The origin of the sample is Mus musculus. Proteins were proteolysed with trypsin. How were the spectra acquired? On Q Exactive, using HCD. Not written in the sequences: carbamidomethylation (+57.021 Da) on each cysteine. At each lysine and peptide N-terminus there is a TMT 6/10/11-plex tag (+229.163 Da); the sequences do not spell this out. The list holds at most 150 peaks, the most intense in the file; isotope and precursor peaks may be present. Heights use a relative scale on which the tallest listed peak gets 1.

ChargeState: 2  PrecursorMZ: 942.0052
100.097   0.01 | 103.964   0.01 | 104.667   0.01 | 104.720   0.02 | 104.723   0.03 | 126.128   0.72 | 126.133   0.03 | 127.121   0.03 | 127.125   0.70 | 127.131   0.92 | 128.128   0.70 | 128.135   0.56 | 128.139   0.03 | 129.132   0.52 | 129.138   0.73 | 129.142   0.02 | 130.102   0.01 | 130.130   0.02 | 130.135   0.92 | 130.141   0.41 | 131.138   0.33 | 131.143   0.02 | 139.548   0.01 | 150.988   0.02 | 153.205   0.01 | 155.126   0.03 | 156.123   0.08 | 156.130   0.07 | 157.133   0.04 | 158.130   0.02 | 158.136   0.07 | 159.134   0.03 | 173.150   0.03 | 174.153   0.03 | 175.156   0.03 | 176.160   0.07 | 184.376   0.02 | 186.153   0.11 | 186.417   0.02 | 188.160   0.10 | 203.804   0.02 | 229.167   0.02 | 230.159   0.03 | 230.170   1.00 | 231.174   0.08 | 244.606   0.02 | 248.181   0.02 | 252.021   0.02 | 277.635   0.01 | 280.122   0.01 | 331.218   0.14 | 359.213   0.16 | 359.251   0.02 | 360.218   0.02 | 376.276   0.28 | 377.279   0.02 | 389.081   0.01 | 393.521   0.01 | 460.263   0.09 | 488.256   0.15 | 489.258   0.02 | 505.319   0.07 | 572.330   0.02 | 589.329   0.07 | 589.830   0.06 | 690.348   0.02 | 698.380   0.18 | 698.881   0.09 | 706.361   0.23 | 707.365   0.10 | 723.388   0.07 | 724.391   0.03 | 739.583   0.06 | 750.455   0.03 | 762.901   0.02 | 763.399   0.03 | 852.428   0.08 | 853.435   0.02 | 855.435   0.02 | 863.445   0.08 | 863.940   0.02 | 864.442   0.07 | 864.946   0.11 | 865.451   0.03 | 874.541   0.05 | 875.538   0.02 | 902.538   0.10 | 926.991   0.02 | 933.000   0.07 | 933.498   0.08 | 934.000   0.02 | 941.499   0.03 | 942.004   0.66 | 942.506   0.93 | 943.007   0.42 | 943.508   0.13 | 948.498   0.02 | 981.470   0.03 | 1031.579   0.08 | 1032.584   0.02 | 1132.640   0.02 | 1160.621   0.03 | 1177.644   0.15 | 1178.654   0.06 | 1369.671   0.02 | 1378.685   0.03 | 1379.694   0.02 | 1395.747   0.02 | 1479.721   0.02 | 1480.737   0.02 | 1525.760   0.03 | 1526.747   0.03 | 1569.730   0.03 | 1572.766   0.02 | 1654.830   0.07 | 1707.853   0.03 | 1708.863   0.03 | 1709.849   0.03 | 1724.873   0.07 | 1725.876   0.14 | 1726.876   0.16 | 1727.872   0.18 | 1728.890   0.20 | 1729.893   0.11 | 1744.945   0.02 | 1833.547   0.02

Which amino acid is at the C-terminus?
Lysine, i.e. K.

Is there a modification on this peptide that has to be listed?
Yes. Present: dioxidation on W7.

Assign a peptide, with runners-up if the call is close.
EEGKEEW[+31.9898]EK (confidence 90%)

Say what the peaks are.
mz,ion
230.170,cleaved tag
942.506,precursor++ isotope
130.135,tag reporter
127.131,tag reporter
129.138,tag reporter
126.128,tag reporter
127.125,tag reporter
128.128,tag reporter
942.004,precursor++
128.135,tag reporter
129.132,tag reporter
943.007,precursor++ 2nd isotope
130.141,tag reporter
131.138,tag reporter
376.276,y1
706.361,y3-NH3
698.380,y7++
359.213,b1
488.256,b2
331.218,a1
943.508,precursor++ 3rd isotope
707.365,y3-NH3 isotope
902.538,b4
698.881,y7++ isotope
460.263,a2
933.498,precursor-NH3++
1031.579,b5
852.428,y4
231.174,cleaved tag isotope
723.388,y3
505.319,y2
933.000,precursor-H2O++
874.541,a4
1378.685,b7
981.470,y5
127.121,tag reporter
128.139,tag reporter
724.391,y3 isotope
1160.621,b6
763.399,y8++ isotope
126.133,tag reporter
762.901,y8++
853.435,y4 isotope
130.130,tag reporter
934.000,precursor-NH3++ isotope
377.279,y1 isotope
1395.747,y7
1032.584,b5 isotope
131.143,tag reporter
489.258,b2 isotope
359.251,y1-NH3
129.142,tag reporter
875.538,a4 isotope
1379.694,b7 isotope
360.218,b1 isotope

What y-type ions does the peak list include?
y1, y2, y3, y4, y5, y7 and y8.

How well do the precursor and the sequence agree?
Calc. m/z 942.0037, error +1.6 ppm.

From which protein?
Titin (Ttn, A2ASS6), residues 18250 to 18258.